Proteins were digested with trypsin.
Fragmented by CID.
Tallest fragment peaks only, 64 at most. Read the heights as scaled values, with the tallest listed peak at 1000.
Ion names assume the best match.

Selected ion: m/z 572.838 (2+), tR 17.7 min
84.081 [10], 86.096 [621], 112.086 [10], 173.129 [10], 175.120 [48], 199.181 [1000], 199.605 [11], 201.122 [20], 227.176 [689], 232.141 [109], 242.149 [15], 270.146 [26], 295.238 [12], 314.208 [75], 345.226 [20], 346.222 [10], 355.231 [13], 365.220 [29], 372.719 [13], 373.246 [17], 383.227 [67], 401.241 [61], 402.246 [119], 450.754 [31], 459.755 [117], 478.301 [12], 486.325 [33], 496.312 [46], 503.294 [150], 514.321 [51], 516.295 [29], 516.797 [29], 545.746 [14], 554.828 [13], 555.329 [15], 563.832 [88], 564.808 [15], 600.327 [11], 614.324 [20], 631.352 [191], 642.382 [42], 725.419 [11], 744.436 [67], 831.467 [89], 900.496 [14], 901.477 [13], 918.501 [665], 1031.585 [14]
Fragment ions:
- 175.120: y1 +R
- 232.141: y2 +G
- 345.226: y3 +I
- 402.246: y4 +G
- 503.294: y5 +T
- 631.352: y6 +Q
- 744.436: y7 +L
- 372.719: y7^2+
- 831.467: y8 +S
- 918.501: y9 +S
- 459.755: y9^2+
- 1031.585: y10 +I
- 516.295: y10^2+
- 227.176: b2 +LI
- 314.208: b3 +S
- 401.241: b4 +S
- 514.321: b5 +L
- 642.382: b6 +Q
- 614.324: y6-NH3
- 900.496: y9-H2O
- 901.477: y9-NH3
- 450.754: y9-H2O^2+
- 383.227: b4-H2O
- 496.312: b5-H2O
- 725.419: b7-H2O
- 199.181: a2
- 373.246: a4
- 486.325: a5
- 563.832: p-H2O^2+
- 173.129: int(IS-CO)
- 201.122: int(IS)
- 242.149: int(LQ)
- 86.096: immonium L/I
- 112.086: immonium R-NH3
- 516.797: y10^2+ iso1
Top candidate: LISSLQTGIGR
Certainty: very high, 99%
Modified residues: none
Elemental formula: C49H89N15O16
Explained intensity: 96%
Bonds covered: 10 of 10
Order not shown by the fragments: none